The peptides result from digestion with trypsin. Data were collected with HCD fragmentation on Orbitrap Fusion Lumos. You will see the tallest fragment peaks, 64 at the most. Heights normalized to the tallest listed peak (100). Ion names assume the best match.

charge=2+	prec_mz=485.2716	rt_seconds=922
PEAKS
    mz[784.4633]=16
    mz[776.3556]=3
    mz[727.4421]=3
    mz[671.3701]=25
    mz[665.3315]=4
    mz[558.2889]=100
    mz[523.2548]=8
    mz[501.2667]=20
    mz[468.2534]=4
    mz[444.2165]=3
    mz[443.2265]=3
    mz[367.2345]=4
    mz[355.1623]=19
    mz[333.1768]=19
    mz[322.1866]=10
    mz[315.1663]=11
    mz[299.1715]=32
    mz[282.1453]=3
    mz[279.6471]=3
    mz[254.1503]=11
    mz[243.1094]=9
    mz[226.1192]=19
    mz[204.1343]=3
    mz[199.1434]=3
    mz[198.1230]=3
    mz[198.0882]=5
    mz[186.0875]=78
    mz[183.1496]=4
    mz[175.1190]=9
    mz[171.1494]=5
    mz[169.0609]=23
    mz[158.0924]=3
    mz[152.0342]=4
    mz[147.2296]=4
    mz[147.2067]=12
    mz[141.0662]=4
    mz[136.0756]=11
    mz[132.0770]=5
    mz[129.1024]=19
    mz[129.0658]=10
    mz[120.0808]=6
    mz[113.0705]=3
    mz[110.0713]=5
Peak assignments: y2 (333.1768); y4 (558.2889); y4(2+) (279.6471); y5 (671.3701); y6 (784.4633); b2 (186.0875); b3 (299.1715); y1-H2O (129.1024); y2-H2O (315.1663); y3-H2O (443.2265); b2-NH3 (169.0609); b3-NH3 (282.1453); a2 (158.0924); internal-PQ-CO (198.1230); internal-PQ (226.1192)
Interpretation: GQLLPQE[Carbamidomethyl]K
How sure: 0.70